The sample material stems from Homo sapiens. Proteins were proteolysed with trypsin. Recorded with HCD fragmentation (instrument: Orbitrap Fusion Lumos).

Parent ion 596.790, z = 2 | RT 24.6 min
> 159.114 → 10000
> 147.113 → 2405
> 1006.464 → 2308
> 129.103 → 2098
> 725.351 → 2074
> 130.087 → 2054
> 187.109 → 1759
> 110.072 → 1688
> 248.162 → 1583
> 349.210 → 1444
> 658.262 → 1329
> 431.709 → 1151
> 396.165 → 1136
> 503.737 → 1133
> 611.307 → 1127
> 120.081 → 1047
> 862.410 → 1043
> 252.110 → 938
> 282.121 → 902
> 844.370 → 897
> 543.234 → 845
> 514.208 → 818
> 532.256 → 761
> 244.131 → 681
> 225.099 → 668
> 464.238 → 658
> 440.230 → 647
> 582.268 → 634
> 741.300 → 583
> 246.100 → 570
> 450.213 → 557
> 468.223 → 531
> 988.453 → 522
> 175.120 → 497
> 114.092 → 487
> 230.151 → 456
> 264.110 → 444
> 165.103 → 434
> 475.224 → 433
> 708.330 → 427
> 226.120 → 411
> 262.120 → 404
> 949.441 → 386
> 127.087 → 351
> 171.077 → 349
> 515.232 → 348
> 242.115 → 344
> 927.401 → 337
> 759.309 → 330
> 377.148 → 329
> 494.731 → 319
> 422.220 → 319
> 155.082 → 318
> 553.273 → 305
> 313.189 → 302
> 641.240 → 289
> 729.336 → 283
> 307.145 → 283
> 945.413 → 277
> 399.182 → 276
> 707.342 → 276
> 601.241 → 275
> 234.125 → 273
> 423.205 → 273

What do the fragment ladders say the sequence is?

Precursor record: m/z 596.790 | charge 2+ | neutral mass 1191.565 Da.

y ladder, read from the C-terminal end, beginning with water plus a proton (19.018):
y1 147.113: +128.095 = K
y2 248.162: +101.049 = T
y3 349.210: +101.048 = T
y4 464.238: +115.028 = D
y5 611.307: +147.069 = F
y6 725.351: +114.044 = N
y7 862.410: +137.059 = H
y8 949.441: +87.031 = S
y9 1006.464: +57.023 = G
From the final y ion to the full peptide (MH+): 186.11 = possibly S + V (order not shown)

Series: b; read from: N-terminus; start: a proton (1.007):
b2 187.109: +186.102 = possibly S + V (order not shown)
b3 244.131: +57.022 = G
b5 468.223: +224.092 = possibly H + S (order not shown)
b6 582.268: +114.045 = N
b7 729.336: +147.068 = F
b8 844.370: +115.034 = D
b9 945.413: +101.043 = T
Last b ion to whole peptide (MH+, less water): 229.15 = possibly K + T (order not shown)

That gives [186.102]GSHNFDTTK; these steps do not settle the rest.

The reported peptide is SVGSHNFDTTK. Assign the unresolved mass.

SV accounts for the 186.102 gap (calc. 186.100).
Peptide mass: 1191.552 Da (calculated).

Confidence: 0.90
What each peak is: 159.114 a2, 147.113 y1, 1006.464 y9, 129.103 y1-18, 725.351 y6, 130.087 y1-17, 187.109 b2, 110.072 Imm-H, 248.162 y2, 349.210 y3, 431.709 y7(2+), 396.165 internal GSHN, 503.737 y9(2+), 611.307 y5, 120.081 Imm-F, 862.410 y7, 252.110 internal HN, 282.121 internal GSH, 844.370 b8, 514.208 internal HNFD, 244.131 b3, 225.099 internal SH, 464.238 y4, 440.230 a5, 582.268 b6, 450.213 b5-18, 468.223 b5, 988.453 y9-18, 230.151 y2-18, 264.110 internal GSH-18, 475.224 y8(2+), 708.330 y6-17, 226.120 b3-18, 262.120 internal NF, 949.441 y8, 927.401 b9-18, 377.148 internal NFD, 494.731 y9-18(2+), 553.273 y10(2+), 729.336 b7, 945.413 b9, 399.182 internal HNF, 707.342 y6-18, 234.125 internal NF-28